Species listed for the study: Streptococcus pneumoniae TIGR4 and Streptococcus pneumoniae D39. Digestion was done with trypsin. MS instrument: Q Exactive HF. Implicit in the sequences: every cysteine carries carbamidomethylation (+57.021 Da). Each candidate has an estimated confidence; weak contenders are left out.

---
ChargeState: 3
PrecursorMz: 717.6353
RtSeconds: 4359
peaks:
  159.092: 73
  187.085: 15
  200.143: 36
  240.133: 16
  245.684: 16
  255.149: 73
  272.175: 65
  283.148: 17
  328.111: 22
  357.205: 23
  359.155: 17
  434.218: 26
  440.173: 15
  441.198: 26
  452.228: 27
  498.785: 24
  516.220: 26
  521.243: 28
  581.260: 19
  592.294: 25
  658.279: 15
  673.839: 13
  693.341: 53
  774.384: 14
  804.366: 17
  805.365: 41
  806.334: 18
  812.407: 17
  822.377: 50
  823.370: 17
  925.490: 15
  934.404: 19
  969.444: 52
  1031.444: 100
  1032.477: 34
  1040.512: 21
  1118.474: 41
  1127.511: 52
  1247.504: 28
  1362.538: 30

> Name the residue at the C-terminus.
Arginine (R)

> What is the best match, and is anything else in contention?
{"WLGMDWDESPESHENYR": "99%"}

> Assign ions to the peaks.
y8 = 1031.44, imm. W = 159.09, a2 = 272.18, y6 = 805.37, y9 = 1118.47, y11 = 1362.54, y10 = 1247.50, y3 = 452.23, y8^2 = 516.22, y7 = 934.40, y4 = 581.26
Likely co-fragmented peptide: KVEKPDDLVSAFETASSEAK/3 at m/z 717.70, with y4 = 434.22, b7 = 812.41, y8 = 822.38, b8 = 925.49, y9 = 969.44, y11 = 1127.51